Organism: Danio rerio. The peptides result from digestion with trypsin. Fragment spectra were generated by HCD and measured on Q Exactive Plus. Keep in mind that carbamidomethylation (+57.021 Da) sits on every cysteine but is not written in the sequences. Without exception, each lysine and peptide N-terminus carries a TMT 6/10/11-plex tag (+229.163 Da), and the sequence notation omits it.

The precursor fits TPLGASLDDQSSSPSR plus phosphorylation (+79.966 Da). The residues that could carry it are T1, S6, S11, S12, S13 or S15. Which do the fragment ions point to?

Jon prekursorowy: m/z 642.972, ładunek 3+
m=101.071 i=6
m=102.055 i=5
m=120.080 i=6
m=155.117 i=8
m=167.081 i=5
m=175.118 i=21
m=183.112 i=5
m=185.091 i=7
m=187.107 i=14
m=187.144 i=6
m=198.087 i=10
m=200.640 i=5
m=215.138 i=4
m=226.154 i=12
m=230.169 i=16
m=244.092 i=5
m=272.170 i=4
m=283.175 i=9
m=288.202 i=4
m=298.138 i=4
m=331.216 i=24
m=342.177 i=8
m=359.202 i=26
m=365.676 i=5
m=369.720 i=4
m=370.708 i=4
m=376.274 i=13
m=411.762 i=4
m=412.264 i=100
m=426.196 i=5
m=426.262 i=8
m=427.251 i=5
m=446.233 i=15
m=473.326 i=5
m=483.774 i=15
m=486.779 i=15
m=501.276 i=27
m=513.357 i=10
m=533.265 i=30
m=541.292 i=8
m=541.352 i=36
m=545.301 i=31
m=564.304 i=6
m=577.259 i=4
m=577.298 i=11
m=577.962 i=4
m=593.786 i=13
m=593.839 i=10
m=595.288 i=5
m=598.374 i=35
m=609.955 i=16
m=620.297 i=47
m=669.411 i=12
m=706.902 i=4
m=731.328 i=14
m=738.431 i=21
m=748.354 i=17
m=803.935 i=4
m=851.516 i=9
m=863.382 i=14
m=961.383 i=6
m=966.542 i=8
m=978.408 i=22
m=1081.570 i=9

S6 is the site: TPLGAS[Phospho]LDDQSSSPSR. The evidence from b1 at 331.216, b3 at 541.352 and b4 at 598.374 fits S6 and not T1. There is a fit between y6 at 620.297, y7 at 748.354 and y9 at 978.408 and S6, and none between y6 at 620.297, y7 at 748.354 and y9 at 978.408 and S11. A modification at S6 accounts for y5 at 533.265, y6 at 620.297 and y9 at 978.408, whereas one at S12 does not.

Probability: 99%
Assignments:
- immonium Q, 101.07
- int SP-H2O, 167.08
- y1, 175.12
- int SP, 185.09
- cleaved tag, 230.17
- int DQ, 244.09
- b1, 331.22
- y3-NH3, 342.18
- y3, 359.20
- y7-H2O 2+, 365.68
- y4, 446.23
- a3, 513.36
- y5, 533.27
- b3, 541.35
- b4, 598.37
- y6, 620.30
- b5, 669.41
- y7-NH3, 731.33
- b6-H3PO4, 738.43
- y7, 748.35
- b7-H3PO4, 851.52
- y8, 863.38
- y9-NH3, 961.38
- b8-H3PO4, 966.54
- y9, 978.41
- b9-H3PO4, 1081.57